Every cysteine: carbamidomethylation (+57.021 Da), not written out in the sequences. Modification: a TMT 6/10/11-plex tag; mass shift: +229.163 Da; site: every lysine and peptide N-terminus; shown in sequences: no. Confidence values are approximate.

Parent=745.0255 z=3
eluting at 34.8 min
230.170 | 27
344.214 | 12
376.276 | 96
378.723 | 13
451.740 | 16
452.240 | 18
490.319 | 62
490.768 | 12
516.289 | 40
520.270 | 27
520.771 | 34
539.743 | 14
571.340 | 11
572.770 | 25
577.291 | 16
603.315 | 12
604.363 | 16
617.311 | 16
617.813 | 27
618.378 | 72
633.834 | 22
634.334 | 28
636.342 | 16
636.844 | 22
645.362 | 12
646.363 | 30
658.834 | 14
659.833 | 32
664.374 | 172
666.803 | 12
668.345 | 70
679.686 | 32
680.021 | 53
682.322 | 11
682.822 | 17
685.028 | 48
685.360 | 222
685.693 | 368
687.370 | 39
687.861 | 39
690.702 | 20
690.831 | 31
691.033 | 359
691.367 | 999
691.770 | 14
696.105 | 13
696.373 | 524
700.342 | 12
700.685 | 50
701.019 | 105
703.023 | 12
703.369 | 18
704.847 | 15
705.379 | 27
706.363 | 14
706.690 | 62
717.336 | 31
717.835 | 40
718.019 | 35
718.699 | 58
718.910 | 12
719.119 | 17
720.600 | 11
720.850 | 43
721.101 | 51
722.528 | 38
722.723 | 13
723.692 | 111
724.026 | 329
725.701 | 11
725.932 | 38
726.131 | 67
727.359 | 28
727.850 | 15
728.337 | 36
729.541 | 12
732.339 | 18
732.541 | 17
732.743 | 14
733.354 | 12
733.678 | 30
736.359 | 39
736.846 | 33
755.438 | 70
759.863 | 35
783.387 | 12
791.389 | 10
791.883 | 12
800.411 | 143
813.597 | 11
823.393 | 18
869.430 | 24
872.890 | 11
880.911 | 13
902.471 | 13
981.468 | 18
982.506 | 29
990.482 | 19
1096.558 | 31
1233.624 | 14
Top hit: NNLNDS[Phospho]LNHM[Oxidation]HQNK
Confidence in the match: 90%
Formula: C83[13C]8H148N27[15N]2O32PS
Error: +1.5 ppm
Precursor neutral mass: 2232.055 Da
Residues whose order the peaks leave open: N2-L3, N4-D5
Assigned peaks: 230.170 -> cleaved tag | 344.214 -> b1 | 376.276 -> y1 | 451.740 -> y5++ | 452.240 -> y5++ isotope | 490.319 -> y2 | 520.270 -> y6++ | 520.771 -> y6++ isotope | 571.340 -> b3 | 577.291 -> y7++ | 617.311 -> b9-H3PO4++ | 618.378 -> y3 | 633.834 -> y8++ | 634.334 -> y8++ isotope | 690.831 -> b10-H3PO4++ | 717.336 -> y9++ | 717.835 -> y9++ isotope | 723.692 -> precursor-CH4SO+++ | 755.438 -> y4 | 783.387 -> b5-NH3 | 800.411 -> b5 | 823.393 -> b12-H3PO4++ | 869.430 -> b6-H3PO4 | 902.471 -> y5 | 1096.558 -> b8-H3PO4 | 1233.624 -> b9-H3PO4

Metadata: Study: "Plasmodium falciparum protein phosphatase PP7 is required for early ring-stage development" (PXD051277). Sample origin: Plasmodium falciparum 3D7. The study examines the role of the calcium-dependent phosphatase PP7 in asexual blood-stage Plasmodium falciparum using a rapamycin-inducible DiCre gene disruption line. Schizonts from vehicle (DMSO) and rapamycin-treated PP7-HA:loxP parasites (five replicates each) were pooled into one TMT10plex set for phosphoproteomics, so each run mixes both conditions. Sample conditions: strain: 3D7 DiCre PP7-HA:loxP; material: schizonts (saponin-lysed parasite pellet); medium: RPMI 1640 with Albumax II in human erythrocytes; extract: SMOAC phosphopeptide enrichment, basic reversed-phase fractionation; tmt channels: vehicle (DMSO) vs rapamycin-induced PP7 disruption, 5 each; fraction: fraction 4. Proteins were proteolysed with trypsin. The fragmentation method was CID, and the measurements were made on Orbitrap Eclipse.